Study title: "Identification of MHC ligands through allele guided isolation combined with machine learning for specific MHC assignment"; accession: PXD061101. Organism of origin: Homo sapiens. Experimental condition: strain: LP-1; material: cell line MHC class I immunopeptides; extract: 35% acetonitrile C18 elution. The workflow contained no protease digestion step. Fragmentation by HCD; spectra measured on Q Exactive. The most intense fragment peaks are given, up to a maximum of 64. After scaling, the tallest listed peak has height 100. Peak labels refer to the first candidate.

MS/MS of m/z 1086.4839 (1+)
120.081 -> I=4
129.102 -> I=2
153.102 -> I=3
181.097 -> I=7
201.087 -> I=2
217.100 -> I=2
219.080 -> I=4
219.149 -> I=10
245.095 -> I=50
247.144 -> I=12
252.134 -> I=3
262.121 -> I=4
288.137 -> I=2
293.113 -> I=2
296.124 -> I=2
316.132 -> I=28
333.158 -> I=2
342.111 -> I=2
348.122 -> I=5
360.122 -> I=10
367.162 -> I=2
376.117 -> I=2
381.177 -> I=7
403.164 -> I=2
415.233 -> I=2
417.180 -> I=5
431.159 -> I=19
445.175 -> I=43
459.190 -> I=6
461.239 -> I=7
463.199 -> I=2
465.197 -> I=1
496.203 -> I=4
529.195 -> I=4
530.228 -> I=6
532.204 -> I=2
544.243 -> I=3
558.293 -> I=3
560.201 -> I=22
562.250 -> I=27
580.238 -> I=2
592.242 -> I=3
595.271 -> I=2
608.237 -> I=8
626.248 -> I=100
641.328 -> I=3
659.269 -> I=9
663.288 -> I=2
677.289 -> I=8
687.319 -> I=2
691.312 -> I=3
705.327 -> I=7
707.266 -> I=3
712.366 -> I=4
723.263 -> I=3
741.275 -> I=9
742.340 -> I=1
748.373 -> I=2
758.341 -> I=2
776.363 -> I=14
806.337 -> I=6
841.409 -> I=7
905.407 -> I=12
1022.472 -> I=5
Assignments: 626.25 is y5, 445.18 is int(PM[Oxidation]AE), 316.13 is int(PM[Oxidation]A), 562.25 is y5-CH4SO, 431.16 is int(DPM[Oxidation]A), 776.36 is b7, 247.14 is b2, 905.41 is b8, 360.12 is int(DPM[Oxidation]), 219.15 is a2, 741.28 is y6, 608.24 is y5-H2O, 841.41 is b8-CH4SO, 705.33 is b6, 461.24 is b4, 459.19 is int(VDPM[Oxidation]), 348.12 is int(M[Oxidation]AE), 712.37 is b7-CH4SO, 120.08 is immonium F, 529.20 is y4, 558.29 is b5, 723.26 is y6-H2O, 641.33 is b6-CH4SO, 748.37 is a7, 293.11 is y2-H2O, 687.32 is b6-H2O, 465.20 is y4-CH4SO
Hits:
1) FVVDPM[Oxidation]AEY | 0.99
Modified residues: oxidation on M6 | Molecular formula: C50H71N9O16S | Precursor error: +2.5 ppm | Bonds covered: 7 of 8 | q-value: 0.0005 | Measured neutral mass: 1085.477 Da | Order taken from the database: F1-V2